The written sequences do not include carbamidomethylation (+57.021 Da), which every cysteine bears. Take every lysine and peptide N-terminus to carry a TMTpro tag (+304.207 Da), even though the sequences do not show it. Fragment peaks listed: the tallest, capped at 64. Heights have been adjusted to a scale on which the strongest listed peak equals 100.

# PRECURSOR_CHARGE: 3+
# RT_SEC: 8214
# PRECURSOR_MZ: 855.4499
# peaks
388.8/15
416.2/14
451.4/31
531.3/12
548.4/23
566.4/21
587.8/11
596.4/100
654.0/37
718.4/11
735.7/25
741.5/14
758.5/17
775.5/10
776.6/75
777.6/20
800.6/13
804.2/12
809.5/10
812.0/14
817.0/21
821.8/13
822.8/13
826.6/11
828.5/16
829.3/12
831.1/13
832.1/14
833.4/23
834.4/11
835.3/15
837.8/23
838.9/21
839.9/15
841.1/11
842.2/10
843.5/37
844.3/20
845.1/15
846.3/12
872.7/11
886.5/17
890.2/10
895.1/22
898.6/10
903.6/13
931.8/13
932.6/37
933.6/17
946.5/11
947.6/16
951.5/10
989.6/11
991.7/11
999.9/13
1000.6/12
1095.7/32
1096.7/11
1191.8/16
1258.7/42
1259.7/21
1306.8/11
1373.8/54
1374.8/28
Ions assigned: 451.4 y1 +K; 566.4 y2 +D; 776.6 y4 +PL; 388.8 y4++; 947.6 y6 +GN; 1191.8 y8 +PM[+15.9949]; 596.4 y8++; 1306.8 y9 +D; 654.0 y9++; 735.7 y10++ +Y; 817.0 y11++ +Y; 718.4 b4; 833.4 b5 +D; 932.6 b6 +V; 1095.7 b7 +Y; 1258.7 b8 +Y; 1373.8 b9 +D; 809.5 b11++ +PM[+15.9949]; 895.1 b13++ +GN; 758.5 y4-H2O; 800.6 b11-H2O++; 548.4 y2-H2O or b7++; 777.6 y4 M+1; 834.4 b5 M+1; 933.6 b6 M+1; 1096.7 b7 M+1; 1259.7 b8 M+1; 1374.8 b9 M+1
Proposed peptide: NLSVDVYYDPM[+15.9949]GNPLDK [99%]
Modified residues: oxidation on M11
Elemental formula: C102[13C]14H180N22[15N]4O36S
Calculated mass: 2563.3125 Da
Intensity explained: 60%
Protein's organism: Homo sapiens
Neutral mass: 2563.328 Da
Order taken from the database: N1-V4, P10-M11, G12-N13, P14-L15

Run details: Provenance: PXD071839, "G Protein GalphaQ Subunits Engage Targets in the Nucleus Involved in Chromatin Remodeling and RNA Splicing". The sample under study is from Homo sapiens. Conditions of this sample: strain: HEK293A; material: cells; extract: streptavidin pulldown of biotinylated proteins; multiplexed conditions: Galphaq(Q209L)-TurboID, Galphaq(wild type)-TurboID, TurboID-CaaX control. The protease used was trypsin. Mass spectrometer Orbitrap Fusion, fragmentation CID. Expect fragment mass errors of up to 0.5 m/z.